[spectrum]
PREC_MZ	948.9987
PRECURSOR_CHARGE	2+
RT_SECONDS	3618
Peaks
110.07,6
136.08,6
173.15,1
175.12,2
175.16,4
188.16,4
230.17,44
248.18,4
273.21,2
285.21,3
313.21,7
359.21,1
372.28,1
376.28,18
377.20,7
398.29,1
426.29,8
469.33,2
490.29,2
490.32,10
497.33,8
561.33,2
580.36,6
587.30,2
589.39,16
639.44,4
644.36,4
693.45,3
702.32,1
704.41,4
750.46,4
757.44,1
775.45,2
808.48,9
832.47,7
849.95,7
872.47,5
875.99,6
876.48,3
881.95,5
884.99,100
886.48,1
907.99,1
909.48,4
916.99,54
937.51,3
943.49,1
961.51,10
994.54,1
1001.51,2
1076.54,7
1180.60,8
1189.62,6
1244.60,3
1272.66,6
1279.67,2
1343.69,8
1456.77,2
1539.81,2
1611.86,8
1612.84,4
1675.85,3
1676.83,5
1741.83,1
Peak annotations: [(376.28, "y(1) +K[TMT6plex]"), (490.32, "y(2) +N"), (589.39, "y(3) +V"), (704.41, "y(4) +D"), (775.45, "y(5) +A"), (832.47, "y(6) +G"), (961.51, "y(7) +E"), (1076.54, "y(8) +D"), (1189.62, "y(9) +I"), (377.20, "b(1) +[TMT6plex]-M[Oxidation]"), (490.29, "b(2) +L"), (561.33, "b(3) +A"), (757.44, "y(5)-H2O"), (1272.66, "y(10)-CH4SO"), (1343.69, "y(11)-CH4SO"), (426.29, "b(2)-CH4SO"), (497.33, "b(3)-CH4SO"), (644.36, "b(4)-CH4SO"), (872.47, "b(6)-CH4SO"), (1244.60, "b(10)-CH4SO"), (916.99, "prec-CH4SO++"), (230.17, "tag ion")]
Candidates, best first: {"[TMT6plex]-M[Oxidation]LAM[Oxidation]IDEGADVNK[TMT6plex]": "99%"}
Mods: a TMT 6/10/11-plex tag on the N-terminus, oxidation on M1, oxidation on M4 and a TMT 6/10/11-plex tag on K13
Molecular formula: C74[13C]8H139N17[15N]2O27S2
Bond coverage: 12 of 12
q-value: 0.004
Measured neutral mass: 1895.983 Da

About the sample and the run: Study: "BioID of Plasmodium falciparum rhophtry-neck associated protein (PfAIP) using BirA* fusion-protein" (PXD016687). The sample was prepared from Plasmodium falciparum. The study characterises the rhoptry protein ARO and its interacting protein AIP in Plasmodium falciparum and their role in red blood cell invasion. Proximity biotinylation (DiQ-BioID) was used: parasites expressing PfAIP-2xFKBP-GFP and a mCherry-FRB-BirA* ligase were split into rapalog-treated and untreated cultures, biotinylated proteins were enriched and compared by TMT labelling. The sample: material: schizont-infected erythrocytes; genotype: PfAIP-2xFKBP-GFP with mCherry-FRB-BirA* ligase; extract: streptavidin enrichment of biotinylated proteins; method: TMT labelling, nanoLC-MS/MS Q Exactive Plus, positive DDA; mixed samples: rapalog-treated and untreated. The proteins underwent trypsin digestion.